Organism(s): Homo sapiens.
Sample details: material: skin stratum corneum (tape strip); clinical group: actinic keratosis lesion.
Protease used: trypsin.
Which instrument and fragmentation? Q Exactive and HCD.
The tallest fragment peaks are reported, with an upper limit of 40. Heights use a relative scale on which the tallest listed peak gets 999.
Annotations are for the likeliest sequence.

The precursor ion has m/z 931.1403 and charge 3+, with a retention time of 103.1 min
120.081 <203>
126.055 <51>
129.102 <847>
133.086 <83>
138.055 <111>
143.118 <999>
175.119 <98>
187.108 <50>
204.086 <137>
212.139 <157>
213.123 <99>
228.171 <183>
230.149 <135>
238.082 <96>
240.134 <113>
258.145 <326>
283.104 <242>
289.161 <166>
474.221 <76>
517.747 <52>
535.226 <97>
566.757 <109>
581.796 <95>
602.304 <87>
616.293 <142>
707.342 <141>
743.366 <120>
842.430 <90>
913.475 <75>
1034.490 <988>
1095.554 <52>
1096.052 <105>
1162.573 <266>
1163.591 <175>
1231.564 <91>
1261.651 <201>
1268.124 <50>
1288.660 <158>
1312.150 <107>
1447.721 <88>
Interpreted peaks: y1+ (175.119) | y2+ (289.161) | y8+ (1034.490) | y8++ (517.747) | y9+ (1162.573) | y9++ (581.796) | y10+ (1261.651) | y19++ (1095.554) | b2+ (258.145) | b4+ (474.221) | b10++ (566.757) | b11++ (616.293) | b2-H2O+ (240.134) | b13-H2O++ (707.342) | a1+ (143.118) | a2+ (230.149) | int. SV (187.108) | int. VK (228.171) | y19++ 13C (1096.052)
Proposed peptide: [Carbamidomethyl]-ISTDKETNEGVLSVVKPLNYEENR, probability 0.35 or anything else, probability 0.65
Measured neutral mass: 2790.399 Da